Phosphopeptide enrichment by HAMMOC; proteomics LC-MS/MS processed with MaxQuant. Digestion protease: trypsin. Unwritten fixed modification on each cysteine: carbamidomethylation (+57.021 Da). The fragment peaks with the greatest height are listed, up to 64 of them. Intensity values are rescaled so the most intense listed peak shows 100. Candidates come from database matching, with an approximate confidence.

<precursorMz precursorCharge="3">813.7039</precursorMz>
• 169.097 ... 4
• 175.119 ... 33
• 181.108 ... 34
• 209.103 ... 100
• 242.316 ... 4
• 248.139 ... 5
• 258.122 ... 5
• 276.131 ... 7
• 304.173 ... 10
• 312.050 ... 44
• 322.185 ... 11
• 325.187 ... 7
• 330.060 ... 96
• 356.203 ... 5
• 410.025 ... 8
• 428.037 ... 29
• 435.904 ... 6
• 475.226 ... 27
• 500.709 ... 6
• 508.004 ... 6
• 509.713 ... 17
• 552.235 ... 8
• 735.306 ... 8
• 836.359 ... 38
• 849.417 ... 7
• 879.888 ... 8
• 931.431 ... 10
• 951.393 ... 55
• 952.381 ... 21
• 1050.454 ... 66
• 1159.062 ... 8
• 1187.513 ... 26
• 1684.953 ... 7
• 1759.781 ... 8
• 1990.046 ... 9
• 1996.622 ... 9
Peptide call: HALEETPAFQQHVDTMEQGDR - 99%
Modifications: none
Calculated monoisotopic mass: 2438.0921 Da
Precursor error: -0.9 ppm
Share of listed intensity explained: 57%
Backbone bonds with an ion: 11 of 20
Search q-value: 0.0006
Observed mass: 2438.090 Da
Order not fixed by the main ion series: H1-A2, E4-T6, P7-A8, F9-Q11, M16-E17, Q18-D20
Ion assignments: int PA = 169.10, y1 = 175.12, a2 = 181.11, b2 = 209.10, b3-H2O = 304.17, b3 = 322.19, y4 = 475.23, y6 = 735.31, y7 = 836.36, b8 = 849.42, y15(2+) = 879.89, y8 = 951.39, y9 = 1050.45, y10 = 1187.51